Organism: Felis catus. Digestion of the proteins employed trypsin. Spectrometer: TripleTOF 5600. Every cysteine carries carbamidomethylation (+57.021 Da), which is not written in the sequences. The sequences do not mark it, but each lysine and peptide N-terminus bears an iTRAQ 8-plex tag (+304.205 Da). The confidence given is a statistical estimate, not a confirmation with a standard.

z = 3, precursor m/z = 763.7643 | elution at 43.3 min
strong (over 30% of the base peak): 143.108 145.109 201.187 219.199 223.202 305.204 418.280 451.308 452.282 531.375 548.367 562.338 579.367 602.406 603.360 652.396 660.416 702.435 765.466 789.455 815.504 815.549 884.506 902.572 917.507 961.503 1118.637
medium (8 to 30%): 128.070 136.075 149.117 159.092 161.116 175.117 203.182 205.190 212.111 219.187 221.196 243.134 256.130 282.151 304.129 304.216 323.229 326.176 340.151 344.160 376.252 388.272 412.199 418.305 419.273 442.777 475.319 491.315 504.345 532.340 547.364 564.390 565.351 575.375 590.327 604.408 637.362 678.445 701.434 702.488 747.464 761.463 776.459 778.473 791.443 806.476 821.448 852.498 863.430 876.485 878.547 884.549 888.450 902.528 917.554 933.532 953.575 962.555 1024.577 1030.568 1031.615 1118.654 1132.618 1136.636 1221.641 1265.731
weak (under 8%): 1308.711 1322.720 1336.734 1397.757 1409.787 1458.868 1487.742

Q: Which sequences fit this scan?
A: LGGAVLSFSEATSSVQK [confident]

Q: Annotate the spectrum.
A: {"418.305": "b1", "475.319": "b2", "504.345": "a3", "532.340": "b3", "579.367": "y2", "678.445": "y3", "702.435": "b5", "747.464": "y4-H2O", "765.466": "y4", "852.498": "y5", "884.549": "b7-H2O", "902.572": "b7", "953.575": "y6", "1024.577": "y7", "1031.615": "b8-H2O", "1118.654": "b9-H2O", "1336.734": "b11"}

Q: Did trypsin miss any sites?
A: None.